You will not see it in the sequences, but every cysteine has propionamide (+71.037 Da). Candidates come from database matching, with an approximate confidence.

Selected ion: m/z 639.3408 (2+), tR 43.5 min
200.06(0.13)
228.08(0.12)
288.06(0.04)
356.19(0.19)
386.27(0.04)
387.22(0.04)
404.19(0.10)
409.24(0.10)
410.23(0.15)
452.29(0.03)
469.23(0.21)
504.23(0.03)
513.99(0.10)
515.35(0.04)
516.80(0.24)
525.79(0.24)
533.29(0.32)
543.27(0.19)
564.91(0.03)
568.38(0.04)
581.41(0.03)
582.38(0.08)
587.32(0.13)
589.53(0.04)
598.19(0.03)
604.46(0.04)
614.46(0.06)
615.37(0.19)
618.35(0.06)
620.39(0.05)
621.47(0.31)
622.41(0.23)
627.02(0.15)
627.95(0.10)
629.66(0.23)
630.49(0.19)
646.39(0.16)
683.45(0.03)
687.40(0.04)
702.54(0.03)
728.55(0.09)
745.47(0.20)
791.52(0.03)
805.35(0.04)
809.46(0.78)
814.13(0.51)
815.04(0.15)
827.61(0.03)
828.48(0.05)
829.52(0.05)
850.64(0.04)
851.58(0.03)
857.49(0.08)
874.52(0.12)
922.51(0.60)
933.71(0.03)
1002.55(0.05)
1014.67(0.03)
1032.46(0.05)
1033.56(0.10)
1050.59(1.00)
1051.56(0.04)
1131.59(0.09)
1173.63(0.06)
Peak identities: [(404.19, "y3+ +QEK"), (533.29, "y4+ +E"), (646.39, "y5+ +L"), (809.46, "y6+ +Y"), (922.51, "y7+ +L"), (1050.59, "y8+ +Q"), (525.79, "y8++"), (582.38, "y9++ +I"), (228.08, "b2+ +NI"), (356.19, "b3+ +Q"), (469.23, "b4+ +L"), (745.47, "b6+ +YL"), (874.52, "b7+ +E"), (1002.55, "b8+ +Q"), (1131.59, "b9+ +E"), (386.27, "y3-H2O+"), (515.35, "y4-H2O+"), (791.52, "y6-H2O+"), (1033.56, "y8-NH3+"), (516.80, "y8-H2O++"), (452.29, "b4-NH3+"), (614.46, "b5-H2O+"), (615.37, "b5-NH3+"), (857.49, "b7-NH3+"), (200.06, "a2+"), (604.46, "a5+"), (1051.56, "y8+ 13C")]
Top candidate: NIQLYLEQEK
Conf.: confident, 99%
Mods: none
Mass error: +0.6 ppm
Intensity explained: 60%
Bonds covered: 9 of 9
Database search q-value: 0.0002
Precursor neutral mass: 1276.667 Da
Residues the ladder does not order: none

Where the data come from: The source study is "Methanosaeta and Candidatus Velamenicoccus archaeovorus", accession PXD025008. Conditions of this sample: run type: fraction series; organism: Methanosaeta and Candidatus Velamenicoccus archaeovorus (enrichment culture); material: cells; medium: methanogenic medium with limonene as carbon source; extract: 10 000 S pellet (10kS cells); fraction: gel slice 02. Proteins were subjected to digestion with trypsin. How were the spectra acquired? On LTQ Orbitrap Velos, using CID. The fragment scans are low resolution (about ±0.5 m/z).